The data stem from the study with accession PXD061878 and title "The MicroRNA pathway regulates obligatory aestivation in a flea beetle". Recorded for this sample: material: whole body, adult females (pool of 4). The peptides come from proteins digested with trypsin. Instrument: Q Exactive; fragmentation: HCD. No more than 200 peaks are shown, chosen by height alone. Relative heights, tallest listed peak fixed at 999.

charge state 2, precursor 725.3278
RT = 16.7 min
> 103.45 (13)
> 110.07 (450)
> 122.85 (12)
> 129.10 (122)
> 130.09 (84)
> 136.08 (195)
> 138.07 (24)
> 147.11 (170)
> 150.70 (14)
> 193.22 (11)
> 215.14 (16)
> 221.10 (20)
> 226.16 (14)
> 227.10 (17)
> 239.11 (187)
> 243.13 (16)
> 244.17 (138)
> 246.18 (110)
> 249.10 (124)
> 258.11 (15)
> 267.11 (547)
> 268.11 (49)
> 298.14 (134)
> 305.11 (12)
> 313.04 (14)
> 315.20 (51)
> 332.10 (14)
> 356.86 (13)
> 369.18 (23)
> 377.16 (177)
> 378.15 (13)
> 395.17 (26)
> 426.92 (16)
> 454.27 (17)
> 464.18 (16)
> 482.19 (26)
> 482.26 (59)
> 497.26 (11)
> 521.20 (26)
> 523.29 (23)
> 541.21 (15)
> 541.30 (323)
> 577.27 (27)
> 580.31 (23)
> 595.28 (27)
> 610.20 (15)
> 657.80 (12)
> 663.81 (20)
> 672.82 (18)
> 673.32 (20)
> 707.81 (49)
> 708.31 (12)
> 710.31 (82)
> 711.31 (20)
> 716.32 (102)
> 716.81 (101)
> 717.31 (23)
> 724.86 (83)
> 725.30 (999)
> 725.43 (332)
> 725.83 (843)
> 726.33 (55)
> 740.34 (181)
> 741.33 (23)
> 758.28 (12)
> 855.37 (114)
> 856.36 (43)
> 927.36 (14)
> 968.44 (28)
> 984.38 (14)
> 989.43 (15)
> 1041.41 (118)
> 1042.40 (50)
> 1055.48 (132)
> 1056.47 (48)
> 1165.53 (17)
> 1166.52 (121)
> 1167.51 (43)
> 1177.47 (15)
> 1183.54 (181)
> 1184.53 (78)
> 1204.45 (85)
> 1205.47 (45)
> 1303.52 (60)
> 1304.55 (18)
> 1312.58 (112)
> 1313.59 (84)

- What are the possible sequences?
  1. HEQSIDC(cam)GGGYVK - 0.99

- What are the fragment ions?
  267.11,b2
110.07,imm(H)
136.08,imm(Y)
239.11,a2
1183.54,y11
740.34,y7
377.16,b3-18
147.11,y1
1055.48,y10
249.10,b2-18
129.10,y1-18
1166.52,y11-17
1041.41,b10
855.37,y8
1312.58,y12
246.18,y2
716.32,precursor-18^2
716.81,precursor-17^2
1204.45,b11
130.09,y1-17
1313.59,y12 iso1
710.31,b6
1303.52,b12
268.11,b2 iso1
1205.47,b11 iso1
856.36,y8 iso1
968.44,y9
577.27,b5-18
595.28,b5
521.20,b10^2
395.17,b3
482.19,b4
717.31,precursor-17^2 iso1
580.31,y6
523.29,y5
1165.53,y11-18
464.18,b8^2
258.11,EQ internal
927.36,b8
984.38,b9
332.10,C(cam)GGG internal